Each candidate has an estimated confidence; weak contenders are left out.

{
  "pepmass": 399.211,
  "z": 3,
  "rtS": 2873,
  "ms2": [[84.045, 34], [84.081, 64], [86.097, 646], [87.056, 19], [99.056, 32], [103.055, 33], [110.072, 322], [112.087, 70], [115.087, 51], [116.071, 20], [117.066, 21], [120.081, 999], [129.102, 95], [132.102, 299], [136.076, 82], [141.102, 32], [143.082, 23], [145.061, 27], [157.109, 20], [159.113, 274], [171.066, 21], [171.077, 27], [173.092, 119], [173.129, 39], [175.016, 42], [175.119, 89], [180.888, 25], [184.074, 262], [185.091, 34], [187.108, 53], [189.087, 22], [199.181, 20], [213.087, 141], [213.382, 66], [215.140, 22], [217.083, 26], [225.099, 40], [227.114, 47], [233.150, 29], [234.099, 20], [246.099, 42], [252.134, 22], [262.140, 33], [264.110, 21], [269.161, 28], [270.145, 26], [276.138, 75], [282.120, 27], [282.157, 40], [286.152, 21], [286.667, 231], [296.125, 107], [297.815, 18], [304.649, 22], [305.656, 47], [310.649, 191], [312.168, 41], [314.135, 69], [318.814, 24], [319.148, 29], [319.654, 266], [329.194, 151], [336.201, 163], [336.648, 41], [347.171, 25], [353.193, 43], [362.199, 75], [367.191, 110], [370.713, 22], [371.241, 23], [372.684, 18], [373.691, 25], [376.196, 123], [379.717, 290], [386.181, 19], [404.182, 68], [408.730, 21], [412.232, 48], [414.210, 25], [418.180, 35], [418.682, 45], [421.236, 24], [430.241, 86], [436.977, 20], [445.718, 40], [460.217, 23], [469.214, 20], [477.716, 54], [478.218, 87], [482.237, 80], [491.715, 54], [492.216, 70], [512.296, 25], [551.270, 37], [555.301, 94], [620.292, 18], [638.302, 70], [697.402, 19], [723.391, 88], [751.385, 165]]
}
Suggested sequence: REQHSLPDTL
Certainty: almost certain
Other candidates: none
Modified residues: none
Explained intensity: 35%
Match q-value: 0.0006
Protein's organism: Homo sapiens
Stretches of unproven order: R1-E2, P7-D8
Fragment annotation:
132.102,y1
233.150,y2
286.152,b2
414.210,b3
551.270,b4
276.138,b4²⁺
638.302,b5
319.654,b5²⁺
751.385,b6
376.196,b6²⁺
482.237,b8²⁺
215.140,y2-H2O
620.292,b5-H2O
310.649,b5-H2O²⁺
367.191,b6-H2O²⁺
723.391,a6
296.125,int(PDT-H2O)
314.135,int(PDT)
84.045,E-H2O immonium
86.097,L/I immonium
110.072,H immonium
112.087,R-NH3 immonium

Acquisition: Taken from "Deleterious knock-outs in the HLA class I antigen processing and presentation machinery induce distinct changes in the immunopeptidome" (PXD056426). The sample was taken from Homo sapiens. Sample conditions: strain: HAP1; material: cultured cells; extract: HLA class I immunopeptides (W6/32 immunoprecipitation). Enzyme: none (no digestion step). The instrument in this experiment was Q Exactive HF; ions were fragmented by HCD.